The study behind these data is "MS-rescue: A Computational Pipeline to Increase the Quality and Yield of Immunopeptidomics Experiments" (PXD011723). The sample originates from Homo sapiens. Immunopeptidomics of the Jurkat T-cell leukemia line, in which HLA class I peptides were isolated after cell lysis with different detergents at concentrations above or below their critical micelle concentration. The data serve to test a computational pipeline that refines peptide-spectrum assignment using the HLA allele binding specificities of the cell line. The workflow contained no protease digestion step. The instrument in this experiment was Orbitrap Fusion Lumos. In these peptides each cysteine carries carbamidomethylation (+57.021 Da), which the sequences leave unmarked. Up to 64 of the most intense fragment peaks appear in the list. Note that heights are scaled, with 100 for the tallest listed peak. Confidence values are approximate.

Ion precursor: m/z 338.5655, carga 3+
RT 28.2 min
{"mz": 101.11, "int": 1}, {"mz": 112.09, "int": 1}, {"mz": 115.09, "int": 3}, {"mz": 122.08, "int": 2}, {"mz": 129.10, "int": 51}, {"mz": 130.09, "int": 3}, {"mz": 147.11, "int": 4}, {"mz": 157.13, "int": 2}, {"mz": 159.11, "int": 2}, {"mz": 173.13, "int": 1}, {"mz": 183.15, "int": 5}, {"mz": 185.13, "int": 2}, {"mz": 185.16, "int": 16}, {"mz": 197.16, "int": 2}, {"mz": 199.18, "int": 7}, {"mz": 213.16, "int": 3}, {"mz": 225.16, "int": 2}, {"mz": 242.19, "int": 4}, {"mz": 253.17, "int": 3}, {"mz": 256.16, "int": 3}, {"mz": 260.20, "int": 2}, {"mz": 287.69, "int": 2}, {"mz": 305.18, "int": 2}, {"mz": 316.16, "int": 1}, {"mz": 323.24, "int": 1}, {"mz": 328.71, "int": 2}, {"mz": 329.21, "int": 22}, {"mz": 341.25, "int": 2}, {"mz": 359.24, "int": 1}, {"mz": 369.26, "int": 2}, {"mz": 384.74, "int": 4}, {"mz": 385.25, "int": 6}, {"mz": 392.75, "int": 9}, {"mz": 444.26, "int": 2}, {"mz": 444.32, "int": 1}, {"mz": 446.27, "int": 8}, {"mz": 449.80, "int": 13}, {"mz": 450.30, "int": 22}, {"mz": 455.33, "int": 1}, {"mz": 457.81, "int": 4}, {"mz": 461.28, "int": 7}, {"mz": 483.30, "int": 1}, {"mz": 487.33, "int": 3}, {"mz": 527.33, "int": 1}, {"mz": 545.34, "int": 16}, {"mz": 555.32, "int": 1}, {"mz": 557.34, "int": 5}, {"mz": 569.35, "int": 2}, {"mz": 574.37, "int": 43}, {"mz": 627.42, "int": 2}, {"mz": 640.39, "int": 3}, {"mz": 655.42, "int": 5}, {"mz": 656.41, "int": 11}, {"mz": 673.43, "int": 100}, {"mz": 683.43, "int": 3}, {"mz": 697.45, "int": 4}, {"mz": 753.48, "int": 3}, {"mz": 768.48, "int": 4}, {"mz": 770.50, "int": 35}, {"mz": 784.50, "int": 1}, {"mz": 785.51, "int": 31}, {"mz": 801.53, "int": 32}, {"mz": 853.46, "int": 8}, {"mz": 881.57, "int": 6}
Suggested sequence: VLKVIRTGK
Assignment confidence: 99%
Alternatives: -
Formula: C46H88N14O11
Theoretical neutral mass: 1012.6757 Da
Precursor mass error: -1.0 ppm
Bond coverage: 7 of 8
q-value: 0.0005
Species: Homo sapiens
Precursor neutral mass: 1012.675 Da
Marked peaks:
101.11  imm. K
112.09  imm. R-NH3
129.10  y1-H2O
130.09  y1-NH3
147.11  y1
185.16  a2
213.16  b2
242.19  int(LK)
287.69  y5(2+)
305.18  y3
323.24  b3-H2O
328.71  y6-NH3(2+)
341.25  b3
369.26  int(VIR)
392.75  y7-NH3(2+)
444.26  y4-NH3
457.81  y8(2+)
461.28  y4
557.34  y5-NH3
574.37  y5
655.42  y6-H2O
656.41  y6-NH3
673.43  y6
784.50  y7-NH3
801.53  y7